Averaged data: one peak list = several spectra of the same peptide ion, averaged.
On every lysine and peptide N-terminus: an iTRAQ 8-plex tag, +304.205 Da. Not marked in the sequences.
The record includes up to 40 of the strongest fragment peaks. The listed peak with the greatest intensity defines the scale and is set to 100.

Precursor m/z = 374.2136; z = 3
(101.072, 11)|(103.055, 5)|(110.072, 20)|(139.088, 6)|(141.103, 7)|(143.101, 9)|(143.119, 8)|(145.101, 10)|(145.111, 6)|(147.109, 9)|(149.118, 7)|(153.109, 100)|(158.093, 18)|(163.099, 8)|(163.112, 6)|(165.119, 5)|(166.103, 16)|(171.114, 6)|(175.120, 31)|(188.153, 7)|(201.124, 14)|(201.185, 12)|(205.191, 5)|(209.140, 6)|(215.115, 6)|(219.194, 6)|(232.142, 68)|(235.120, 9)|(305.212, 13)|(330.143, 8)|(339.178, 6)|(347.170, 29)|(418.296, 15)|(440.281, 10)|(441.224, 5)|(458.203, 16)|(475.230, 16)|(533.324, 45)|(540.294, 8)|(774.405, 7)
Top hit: LDLQN(deam)GR
Probability: 99%
Modified residues: deamidation on N5 | Monoisotopic mass: 1119.6191 Da | Bonds covered: 6 of 6 | From protein: Putative ABC transporter arginine-binding protein 2 (artI, P30859) | Organism: Escherichia coli
Peaks accounted for:
m/z 101.07: immonium Q
m/z 158.09: y1-17
m/z 175.12: y1
m/z 215.12: y2-17
m/z 232.14: y2
m/z 235.12: y6^3
m/z 305.21: intact tag
m/z 330.14: y3-17
m/z 347.17: y3
m/z 418.30: b1
m/z 458.20: y4-17
m/z 475.23: y4
m/z 533.32: b2

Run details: Species: Escherichia coli. Fragmentation = HCD.